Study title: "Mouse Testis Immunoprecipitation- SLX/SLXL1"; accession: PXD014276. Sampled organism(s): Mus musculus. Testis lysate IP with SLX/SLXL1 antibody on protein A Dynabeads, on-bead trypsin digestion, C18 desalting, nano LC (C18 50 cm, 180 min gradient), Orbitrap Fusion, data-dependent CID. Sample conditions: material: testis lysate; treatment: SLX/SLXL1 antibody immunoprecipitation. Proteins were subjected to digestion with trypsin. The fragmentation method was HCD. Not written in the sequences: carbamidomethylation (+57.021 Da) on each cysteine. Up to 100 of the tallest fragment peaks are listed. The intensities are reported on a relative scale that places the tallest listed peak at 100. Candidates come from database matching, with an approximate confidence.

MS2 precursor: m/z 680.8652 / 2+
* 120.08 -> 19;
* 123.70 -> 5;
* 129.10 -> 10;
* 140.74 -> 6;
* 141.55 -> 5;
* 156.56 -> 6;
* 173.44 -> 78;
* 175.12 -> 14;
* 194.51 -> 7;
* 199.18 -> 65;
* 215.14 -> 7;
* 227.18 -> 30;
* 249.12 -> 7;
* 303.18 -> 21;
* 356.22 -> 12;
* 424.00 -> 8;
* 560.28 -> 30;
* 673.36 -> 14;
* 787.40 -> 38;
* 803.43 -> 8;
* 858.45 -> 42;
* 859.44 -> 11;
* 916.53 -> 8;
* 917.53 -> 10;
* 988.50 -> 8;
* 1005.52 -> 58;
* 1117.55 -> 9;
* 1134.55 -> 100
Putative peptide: IIEFANIQEQR
Assignment confidence: 0.99
Runners-up: n/a
Modifications: none
Formula: C60H97N17O19
Calculated mass: 1359.7147 Da
Error: +0.9 ppm
Intensity explained: 71%
Bonds covered: 8 of 10
Species: Mus musculus
Ions assigned:
  120.08 imm(F)
  175.12 y1
  199.18 a2
  227.18 b2
  303.18 y2
  356.22 b3
  560.28 y4
  673.36 y5
  787.40 y6
  858.45 y7
  988.50 y8-NH3
  1005.52 y8
  1134.55 y9